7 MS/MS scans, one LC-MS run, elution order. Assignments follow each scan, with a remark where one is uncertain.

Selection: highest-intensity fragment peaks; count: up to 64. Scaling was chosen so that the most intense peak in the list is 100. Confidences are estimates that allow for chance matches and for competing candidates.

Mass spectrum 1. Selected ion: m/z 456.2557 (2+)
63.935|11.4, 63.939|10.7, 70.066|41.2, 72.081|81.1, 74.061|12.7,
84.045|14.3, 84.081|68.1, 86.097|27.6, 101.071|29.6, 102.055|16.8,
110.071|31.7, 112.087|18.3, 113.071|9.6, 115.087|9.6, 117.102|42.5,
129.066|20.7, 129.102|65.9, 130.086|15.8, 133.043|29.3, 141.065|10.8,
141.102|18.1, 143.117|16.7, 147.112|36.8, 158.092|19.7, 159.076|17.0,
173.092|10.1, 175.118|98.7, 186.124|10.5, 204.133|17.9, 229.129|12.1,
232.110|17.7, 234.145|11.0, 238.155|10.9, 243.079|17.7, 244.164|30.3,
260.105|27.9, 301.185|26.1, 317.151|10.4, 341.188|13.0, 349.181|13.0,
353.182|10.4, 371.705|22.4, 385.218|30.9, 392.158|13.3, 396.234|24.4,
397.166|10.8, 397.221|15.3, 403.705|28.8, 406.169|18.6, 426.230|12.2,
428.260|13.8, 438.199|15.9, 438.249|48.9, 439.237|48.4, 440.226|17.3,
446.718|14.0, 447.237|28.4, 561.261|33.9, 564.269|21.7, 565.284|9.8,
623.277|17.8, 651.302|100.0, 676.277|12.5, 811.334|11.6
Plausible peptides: no confident match

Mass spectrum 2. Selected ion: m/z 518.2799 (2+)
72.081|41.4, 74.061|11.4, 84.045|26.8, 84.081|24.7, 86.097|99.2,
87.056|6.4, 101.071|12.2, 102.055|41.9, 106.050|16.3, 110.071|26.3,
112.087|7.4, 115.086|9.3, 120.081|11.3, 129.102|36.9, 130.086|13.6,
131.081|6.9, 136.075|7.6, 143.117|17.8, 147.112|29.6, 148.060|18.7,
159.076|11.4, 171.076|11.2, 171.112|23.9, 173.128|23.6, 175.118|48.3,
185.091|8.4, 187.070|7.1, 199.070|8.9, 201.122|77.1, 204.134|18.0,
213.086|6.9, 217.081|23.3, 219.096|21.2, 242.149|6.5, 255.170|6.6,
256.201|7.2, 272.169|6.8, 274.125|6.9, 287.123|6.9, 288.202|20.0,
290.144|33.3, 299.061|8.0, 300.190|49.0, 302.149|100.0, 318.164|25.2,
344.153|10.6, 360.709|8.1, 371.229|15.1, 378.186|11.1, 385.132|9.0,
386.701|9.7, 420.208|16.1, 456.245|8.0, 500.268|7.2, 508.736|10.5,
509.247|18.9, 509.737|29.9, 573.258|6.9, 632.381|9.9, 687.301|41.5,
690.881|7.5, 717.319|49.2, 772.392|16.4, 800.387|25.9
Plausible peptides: unassigned

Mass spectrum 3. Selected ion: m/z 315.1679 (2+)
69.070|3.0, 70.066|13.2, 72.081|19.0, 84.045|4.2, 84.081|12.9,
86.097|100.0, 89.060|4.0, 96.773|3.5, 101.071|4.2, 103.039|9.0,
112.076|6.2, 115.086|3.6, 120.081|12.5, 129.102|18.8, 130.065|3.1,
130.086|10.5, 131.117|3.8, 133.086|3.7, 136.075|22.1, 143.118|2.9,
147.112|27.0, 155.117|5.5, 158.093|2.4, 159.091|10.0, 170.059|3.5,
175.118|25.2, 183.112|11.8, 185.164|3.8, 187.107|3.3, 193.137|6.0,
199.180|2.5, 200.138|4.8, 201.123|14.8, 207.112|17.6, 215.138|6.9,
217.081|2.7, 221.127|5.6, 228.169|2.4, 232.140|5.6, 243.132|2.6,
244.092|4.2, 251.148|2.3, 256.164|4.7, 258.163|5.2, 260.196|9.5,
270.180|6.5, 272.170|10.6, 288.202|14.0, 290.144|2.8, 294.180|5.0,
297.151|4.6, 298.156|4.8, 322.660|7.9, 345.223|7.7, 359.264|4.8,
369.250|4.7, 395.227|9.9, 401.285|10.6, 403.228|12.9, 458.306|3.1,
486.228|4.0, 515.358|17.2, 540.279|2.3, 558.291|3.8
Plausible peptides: unknown

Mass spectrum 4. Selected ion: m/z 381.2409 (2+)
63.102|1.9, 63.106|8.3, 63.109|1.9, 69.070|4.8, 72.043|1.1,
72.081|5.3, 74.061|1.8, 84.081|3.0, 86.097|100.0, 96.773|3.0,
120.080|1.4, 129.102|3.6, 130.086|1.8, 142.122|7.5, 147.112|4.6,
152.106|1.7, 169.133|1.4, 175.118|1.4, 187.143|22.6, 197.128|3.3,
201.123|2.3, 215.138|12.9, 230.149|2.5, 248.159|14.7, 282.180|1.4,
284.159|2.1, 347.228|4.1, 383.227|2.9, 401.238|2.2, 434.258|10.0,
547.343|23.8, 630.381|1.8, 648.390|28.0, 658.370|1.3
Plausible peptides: no peptide assigned

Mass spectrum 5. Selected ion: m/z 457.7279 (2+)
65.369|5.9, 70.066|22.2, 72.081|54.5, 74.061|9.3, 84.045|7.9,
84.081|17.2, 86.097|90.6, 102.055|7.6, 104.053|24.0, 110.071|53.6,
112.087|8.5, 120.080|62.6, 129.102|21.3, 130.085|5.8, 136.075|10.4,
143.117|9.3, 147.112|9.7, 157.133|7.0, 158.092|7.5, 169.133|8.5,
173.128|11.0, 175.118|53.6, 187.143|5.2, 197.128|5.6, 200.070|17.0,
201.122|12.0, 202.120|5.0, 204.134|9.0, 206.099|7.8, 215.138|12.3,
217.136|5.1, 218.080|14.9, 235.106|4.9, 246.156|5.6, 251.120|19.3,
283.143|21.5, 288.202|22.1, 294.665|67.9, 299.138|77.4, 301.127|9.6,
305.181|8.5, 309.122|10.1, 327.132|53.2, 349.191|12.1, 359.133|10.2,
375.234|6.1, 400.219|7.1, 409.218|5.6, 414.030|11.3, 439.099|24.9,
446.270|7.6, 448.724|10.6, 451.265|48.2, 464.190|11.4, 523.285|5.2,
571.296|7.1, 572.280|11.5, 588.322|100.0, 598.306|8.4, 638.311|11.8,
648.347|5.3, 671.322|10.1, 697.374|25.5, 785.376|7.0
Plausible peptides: unidentified

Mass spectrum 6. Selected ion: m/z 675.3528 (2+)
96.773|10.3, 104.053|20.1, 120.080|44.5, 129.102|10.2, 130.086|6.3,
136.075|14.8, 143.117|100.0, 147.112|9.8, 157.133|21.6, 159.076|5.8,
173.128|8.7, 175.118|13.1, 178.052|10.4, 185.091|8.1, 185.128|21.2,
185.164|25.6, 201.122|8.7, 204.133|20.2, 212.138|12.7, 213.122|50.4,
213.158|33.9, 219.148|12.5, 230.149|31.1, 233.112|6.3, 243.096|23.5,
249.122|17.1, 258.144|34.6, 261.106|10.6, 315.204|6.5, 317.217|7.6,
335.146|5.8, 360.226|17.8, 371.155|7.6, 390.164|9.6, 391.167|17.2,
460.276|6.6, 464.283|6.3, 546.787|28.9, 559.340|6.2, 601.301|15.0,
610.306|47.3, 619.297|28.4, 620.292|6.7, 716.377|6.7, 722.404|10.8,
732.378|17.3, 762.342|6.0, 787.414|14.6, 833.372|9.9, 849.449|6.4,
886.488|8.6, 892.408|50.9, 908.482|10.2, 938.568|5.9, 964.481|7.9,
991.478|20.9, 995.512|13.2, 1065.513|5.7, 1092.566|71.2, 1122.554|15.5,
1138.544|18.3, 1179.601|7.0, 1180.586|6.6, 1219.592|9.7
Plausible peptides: no peptide assigned

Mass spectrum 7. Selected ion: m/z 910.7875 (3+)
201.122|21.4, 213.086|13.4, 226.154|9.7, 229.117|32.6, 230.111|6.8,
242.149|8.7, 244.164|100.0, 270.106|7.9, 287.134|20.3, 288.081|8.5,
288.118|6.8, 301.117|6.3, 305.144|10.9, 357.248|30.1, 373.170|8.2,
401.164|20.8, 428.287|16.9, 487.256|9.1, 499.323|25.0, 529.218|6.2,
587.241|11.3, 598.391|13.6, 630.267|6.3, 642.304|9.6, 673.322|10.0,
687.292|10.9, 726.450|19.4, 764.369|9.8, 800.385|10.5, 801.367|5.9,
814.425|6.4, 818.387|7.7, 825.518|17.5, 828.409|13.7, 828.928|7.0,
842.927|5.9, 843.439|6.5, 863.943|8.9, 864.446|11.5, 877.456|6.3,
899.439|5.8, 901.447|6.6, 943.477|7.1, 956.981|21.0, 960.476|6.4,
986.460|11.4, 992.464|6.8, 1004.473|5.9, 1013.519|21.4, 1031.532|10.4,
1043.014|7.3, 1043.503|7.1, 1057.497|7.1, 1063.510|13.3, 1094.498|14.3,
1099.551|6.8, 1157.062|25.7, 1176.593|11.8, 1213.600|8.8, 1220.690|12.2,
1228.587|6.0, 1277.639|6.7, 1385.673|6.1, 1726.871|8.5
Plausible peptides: no reliable match

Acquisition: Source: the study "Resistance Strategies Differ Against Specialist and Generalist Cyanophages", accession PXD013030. Recorded for this sample: organism: Synechococcus; treatment: cyanophage infection. The digest was prepared with trypsin. Spectra were recorded on Q Exactive using HCD fragmentation.